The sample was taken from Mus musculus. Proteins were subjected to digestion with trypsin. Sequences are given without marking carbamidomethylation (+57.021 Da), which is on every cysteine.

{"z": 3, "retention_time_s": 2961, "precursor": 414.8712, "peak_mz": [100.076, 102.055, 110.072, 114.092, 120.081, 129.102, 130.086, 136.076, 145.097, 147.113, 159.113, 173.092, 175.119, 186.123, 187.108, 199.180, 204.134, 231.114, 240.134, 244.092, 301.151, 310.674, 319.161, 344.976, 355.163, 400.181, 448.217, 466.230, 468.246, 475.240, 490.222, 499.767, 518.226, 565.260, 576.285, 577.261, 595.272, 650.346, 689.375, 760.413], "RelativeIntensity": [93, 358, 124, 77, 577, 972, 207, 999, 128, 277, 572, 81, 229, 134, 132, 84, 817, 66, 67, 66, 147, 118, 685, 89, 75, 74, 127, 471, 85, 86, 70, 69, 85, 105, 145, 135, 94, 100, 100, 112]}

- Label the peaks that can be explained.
  imm Y 136.08 | y1-H2O 129.10 | y2 204.13 | y3 319.16 | imm F 120.08 | y4 466.23 | imm E 102.06 | y1 147.11 | y1-NH3 130.09 | y3-H2O 301.15 | y5-H2O 577.26 | y2-H2O 186.12 | y2-NH3 187.11 | y4-H2O 448.22 | y9++ 565.26 | y5 595.27 | b4-NH3 468.25 | EN internal 244.09

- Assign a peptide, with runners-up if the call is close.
  IKENYEFN[+0.9840]GK, near certain, 99%

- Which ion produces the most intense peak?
  The peak at m/z 136.076 belongs to imm Y, i.e. the immonium ion of tyrosine.

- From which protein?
  Long-chain fatty acid transport protein 2 (Slc27a2, O35488), residues 531 to 540.

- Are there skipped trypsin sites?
  1 (after K2).